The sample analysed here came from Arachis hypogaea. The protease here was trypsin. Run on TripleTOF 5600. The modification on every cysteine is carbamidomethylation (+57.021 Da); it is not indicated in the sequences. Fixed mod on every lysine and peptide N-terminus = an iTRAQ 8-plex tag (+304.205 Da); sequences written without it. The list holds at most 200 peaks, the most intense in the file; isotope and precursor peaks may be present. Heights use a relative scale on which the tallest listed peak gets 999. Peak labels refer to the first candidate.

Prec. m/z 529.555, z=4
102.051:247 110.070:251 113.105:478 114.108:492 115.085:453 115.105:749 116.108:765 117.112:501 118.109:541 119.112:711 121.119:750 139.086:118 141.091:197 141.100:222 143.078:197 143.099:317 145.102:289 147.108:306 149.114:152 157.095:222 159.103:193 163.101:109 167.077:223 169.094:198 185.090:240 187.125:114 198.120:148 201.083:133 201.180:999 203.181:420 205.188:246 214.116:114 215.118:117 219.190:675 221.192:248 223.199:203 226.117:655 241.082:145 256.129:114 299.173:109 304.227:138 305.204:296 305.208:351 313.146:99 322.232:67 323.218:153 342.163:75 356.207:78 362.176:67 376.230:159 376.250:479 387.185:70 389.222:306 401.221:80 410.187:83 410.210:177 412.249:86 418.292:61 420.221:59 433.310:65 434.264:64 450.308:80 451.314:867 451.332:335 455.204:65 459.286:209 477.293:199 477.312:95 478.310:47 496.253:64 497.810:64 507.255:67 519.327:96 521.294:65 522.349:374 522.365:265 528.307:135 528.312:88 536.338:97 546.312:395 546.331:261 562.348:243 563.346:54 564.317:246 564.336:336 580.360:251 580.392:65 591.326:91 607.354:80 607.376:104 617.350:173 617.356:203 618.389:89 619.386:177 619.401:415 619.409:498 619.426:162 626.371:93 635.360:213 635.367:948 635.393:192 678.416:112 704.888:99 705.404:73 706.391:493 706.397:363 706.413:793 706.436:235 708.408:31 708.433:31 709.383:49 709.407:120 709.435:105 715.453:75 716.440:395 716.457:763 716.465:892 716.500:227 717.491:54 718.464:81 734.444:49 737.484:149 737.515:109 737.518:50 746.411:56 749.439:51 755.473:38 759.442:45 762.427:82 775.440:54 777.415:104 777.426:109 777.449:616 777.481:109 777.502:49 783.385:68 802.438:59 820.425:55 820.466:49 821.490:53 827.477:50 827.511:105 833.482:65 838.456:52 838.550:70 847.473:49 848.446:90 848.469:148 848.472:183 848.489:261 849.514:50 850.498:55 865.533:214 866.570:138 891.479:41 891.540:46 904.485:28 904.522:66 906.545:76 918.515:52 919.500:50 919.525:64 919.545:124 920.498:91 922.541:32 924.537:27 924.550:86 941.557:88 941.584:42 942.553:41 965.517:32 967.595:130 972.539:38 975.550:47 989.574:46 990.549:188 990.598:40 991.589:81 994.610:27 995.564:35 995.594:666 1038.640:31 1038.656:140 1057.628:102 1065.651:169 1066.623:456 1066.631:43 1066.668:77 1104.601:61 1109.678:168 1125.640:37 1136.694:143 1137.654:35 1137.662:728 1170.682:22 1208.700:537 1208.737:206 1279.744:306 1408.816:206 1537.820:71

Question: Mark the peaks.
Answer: 451.314 y1+, 522.349 y2+, 619.409 y3+, 716.457 y4+, 941.557 y6+, 1125.640 y8+, 705.404 y12++, 376.250 b1+, 477.293 b2+, 564.336 b3+, 635.367 b4+, 706.397 b5+, 777.449 b6+, 848.472 b7+, 919.500 b8+, 990.549 b9+, 827.477 y5-NH3+, 924.537 y6-NH3+, 459.286 b2-H2O+, 546.312 b3-H2O+, 617.356 b4-H2O+, 759.442 b6-H2O+, 972.539 b9-H2O+, 536.338 a3+, 749.439 a6+, 214.116 AAA internal, 256.129 APS internal, 420.221 PQPP internal, 507.255 PSPQP internal, 113.105 tag reporter, 114.108 tag reporter, 115.105 tag reporter, 116.108 tag reporter, 117.112 tag reporter, 118.109 tag reporter, 119.112 tag reporter, 121.119 tag reporter, 942.553 y6+ M+1

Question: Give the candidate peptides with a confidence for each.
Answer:
- ATSAAAAAAPSPQPPAK - almost certain

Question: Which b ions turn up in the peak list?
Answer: b1, b2, b3, b4, b5, b6, b7, b8 and b9.

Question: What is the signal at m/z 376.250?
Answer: Assignment for m/z 376.250: b1+, i.e. the first residue (A), charge 1+.

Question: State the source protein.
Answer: ATP synthase subunit beta (Ahy_B09g099922, A0A444XW75), residues 54 to 70 (other genes whose proteins hold it: 1).